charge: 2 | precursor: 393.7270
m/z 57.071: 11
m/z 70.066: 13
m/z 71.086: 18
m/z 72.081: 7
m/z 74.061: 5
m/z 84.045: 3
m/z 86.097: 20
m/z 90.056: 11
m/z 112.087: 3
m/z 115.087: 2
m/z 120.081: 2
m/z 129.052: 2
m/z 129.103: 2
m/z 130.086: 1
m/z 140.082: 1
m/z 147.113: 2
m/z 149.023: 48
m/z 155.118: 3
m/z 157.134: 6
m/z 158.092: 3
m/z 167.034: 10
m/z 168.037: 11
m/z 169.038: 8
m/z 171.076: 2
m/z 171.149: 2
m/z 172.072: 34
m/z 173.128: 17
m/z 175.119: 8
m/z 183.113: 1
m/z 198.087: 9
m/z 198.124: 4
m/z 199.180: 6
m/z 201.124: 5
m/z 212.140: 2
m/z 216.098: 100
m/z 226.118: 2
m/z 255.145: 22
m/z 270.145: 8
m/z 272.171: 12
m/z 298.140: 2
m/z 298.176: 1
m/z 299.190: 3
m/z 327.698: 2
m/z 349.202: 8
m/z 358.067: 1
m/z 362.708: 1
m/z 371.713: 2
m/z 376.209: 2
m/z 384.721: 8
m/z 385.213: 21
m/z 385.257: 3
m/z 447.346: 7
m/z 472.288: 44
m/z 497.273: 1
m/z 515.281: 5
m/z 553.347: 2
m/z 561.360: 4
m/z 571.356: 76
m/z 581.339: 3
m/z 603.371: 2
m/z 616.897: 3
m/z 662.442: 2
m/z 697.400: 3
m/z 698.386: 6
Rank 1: KEGSLPR
Reliability: tentative
Not ruled out: NSLLSPR [doubtful]
Ion assignments, assuming the first:
- y4, 472.288
- y2-NH3, 255.145
- p-NH3^2, 385.213
- immonium L/I, 86.097
- immonium P, 70.066
- y2, 272.171
- p-H2O^2, 384.721
- y1, 175.119
- b5, 515.281
- y3, 385.257
- immonium E-H2O, 84.045
- y1-NH3, 158.092
- immonium R-NH3, 112.087
- b3-NH3, 298.140
- internal-SLP, 298.176
- b5-H2O, 497.273

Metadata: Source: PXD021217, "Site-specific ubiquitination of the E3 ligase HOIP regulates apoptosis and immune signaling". The biological source of the sample is Homo sapiens. Conditions of this sample: strain: HEK293T; material: cells; extract: GST-linear TUBE pulldown, in-gel tryptic digest. Proteins were cut into peptides with trypsin. Recorded with HCD fragmentation (instrument: Q Exactive).